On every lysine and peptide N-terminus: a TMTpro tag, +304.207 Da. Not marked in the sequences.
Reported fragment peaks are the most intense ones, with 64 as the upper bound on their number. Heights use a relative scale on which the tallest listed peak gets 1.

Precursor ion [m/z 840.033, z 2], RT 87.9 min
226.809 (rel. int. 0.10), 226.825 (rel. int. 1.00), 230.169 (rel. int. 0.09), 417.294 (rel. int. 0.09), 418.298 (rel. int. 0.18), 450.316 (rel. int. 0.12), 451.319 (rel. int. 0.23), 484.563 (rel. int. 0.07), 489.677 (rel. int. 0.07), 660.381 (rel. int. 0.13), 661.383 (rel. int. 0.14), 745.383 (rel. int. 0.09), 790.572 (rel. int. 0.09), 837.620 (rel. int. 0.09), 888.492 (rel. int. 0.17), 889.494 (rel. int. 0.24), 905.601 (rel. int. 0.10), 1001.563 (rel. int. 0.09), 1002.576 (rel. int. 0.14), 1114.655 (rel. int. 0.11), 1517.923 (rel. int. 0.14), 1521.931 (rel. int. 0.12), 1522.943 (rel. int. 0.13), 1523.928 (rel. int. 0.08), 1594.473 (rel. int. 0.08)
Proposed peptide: LQDIDLLIK
Estimated probability: 99%
PTMs: only the fixed ones
Chemical formula: C65[13C]14H137N13[15N]4O21
Calculated mass: 1678.0526 Da
Explained intensity: 29%
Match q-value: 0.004
Marked peaks: 889.494 b5 | 451.319 y1 | 418.298 b1 | 1002.576 b6 | 661.383 b3 | 905.601 y5 | 790.572 y4

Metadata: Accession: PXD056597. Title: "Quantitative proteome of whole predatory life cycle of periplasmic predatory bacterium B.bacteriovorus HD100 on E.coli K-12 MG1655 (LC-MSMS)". Sample origin: Bdellovibrio bacteriovorus HD100. Sample details: strain: HD100 and K-12 MG1655; material: cell pellet; genotype: wild type; medium: Ca/HEPES buffer. The digesting enzyme was trypsin. Instrument: Orbitrap Fusion Lumos.